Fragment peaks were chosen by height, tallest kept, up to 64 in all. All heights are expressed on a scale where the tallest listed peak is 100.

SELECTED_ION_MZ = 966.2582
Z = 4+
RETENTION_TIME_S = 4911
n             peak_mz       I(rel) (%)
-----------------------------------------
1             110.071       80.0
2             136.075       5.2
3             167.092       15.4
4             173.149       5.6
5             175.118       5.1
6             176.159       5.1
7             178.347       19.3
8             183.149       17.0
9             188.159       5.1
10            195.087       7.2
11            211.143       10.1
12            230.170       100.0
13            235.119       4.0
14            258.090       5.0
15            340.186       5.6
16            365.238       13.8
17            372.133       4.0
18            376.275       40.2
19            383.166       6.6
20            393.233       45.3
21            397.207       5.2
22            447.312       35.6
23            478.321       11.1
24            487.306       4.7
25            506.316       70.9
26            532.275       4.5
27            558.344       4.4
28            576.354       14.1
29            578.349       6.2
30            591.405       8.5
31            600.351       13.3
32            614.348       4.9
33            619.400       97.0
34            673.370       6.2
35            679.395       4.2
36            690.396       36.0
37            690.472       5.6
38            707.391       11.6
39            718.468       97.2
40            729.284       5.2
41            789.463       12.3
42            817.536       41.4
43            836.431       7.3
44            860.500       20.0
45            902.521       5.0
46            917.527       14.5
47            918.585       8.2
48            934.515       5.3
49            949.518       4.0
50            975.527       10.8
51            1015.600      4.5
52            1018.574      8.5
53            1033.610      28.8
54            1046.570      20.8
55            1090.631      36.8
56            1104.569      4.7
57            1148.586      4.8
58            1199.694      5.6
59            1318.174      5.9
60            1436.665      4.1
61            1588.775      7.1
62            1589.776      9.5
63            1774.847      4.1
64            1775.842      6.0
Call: unidentified

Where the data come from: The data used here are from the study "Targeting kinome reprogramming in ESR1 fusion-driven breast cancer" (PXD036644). Organisms in this study: Homo sapiens and Mus musculus. Sample details: material: patient-derived xenograft tumor; clinical group: ER-positive breast cancer; fraction: 05. The enzyme used for digestion was trypsin. Data were collected with HCD fragmentation on LTQ Orbitrap.